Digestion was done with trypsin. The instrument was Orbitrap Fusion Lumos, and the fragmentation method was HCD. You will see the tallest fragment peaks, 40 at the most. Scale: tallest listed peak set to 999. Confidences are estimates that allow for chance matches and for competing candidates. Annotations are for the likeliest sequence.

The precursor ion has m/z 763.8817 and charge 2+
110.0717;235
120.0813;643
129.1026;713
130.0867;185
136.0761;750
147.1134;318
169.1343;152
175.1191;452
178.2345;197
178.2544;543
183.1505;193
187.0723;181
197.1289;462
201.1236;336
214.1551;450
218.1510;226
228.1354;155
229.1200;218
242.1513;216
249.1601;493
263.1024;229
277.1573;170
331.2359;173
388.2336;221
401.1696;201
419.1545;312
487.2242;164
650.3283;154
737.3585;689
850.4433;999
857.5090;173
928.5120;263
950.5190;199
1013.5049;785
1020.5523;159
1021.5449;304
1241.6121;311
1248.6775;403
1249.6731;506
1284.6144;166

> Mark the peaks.
175.1191 = y1 +R; 388.2336 = y3 +NV; 650.3283 = y5 +FD; 737.3585 = y6 +S; 850.4433 = y7 +I; 1013.5049 = y8 +Y; 1241.6121 = y10 +DL; 187.0723 = b2 +AD; 401.1696 = b4 +VD; 120.0813 = imm F; 136.0761 = imm Y

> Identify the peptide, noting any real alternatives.
ADVDLYISFDNVR [very strong]

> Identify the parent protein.
D-xylose-binding periplasmic protein (Moth_2022, Q2RGX1), residues 142 to 154.

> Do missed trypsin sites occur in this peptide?
Missed cleavages: none.